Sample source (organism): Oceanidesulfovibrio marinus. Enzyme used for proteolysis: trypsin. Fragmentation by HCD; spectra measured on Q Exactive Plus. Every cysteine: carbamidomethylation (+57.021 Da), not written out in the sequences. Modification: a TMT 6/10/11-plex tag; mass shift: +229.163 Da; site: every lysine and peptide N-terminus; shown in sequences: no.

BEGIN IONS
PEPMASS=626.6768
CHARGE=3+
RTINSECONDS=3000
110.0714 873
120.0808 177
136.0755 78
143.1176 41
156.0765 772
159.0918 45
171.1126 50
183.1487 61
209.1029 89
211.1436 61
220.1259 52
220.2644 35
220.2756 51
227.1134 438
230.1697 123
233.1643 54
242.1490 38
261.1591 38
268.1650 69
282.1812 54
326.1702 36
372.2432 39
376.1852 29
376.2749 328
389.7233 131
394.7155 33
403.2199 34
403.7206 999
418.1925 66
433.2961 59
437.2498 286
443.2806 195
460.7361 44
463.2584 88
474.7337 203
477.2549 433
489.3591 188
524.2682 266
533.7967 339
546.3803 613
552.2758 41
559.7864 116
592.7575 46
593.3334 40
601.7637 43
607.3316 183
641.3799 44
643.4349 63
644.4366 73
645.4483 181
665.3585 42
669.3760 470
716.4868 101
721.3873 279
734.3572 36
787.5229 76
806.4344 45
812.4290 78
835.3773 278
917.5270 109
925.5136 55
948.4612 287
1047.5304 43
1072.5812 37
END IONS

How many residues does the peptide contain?
15 residues long.

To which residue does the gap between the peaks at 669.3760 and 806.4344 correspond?
Gap: 137.0584 | Match: histidine (H) | Residue mass: 137.0589

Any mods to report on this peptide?
No reportable modification.

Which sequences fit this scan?
1. AAAPEHFLFLDPIAH (0.99)

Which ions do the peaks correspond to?
156.0765 [y1], 227.1134 [y2], 437.2498 [y4], 552.2758 [y5], 665.3585 [y6], 812.4290 [y7], 925.5136 [y8], 463.2584 [y8++], 1072.5812 [y9], 372.2432 [b2], 443.2806 [b3], 669.3760 [b5], 806.4344 [b6], 403.7206 [b6++], 477.2549 [b7++], 533.7967 [b8++], 607.3316 [b9++], 721.3873 [b11++], 209.1029 [y2-H2O], 394.7155 [b6-H2O++], 641.3799 [a5], 183.1487 [internal PI-CO], 211.1436 [internal PI], 233.1643 [internal FL-CO], 261.1591 [internal FL], 282.1812 [internal PIA], 326.1702 [internal LDP], 376.1852 [internal FLD], 110.0714 [imm. H], 120.0808 [imm. F], 230.1697 [cleaved tag]

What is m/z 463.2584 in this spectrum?
The identity of the m/z 463.2584 peak is y8++: the last 8 residues (LFLDPIAH), charge 2+.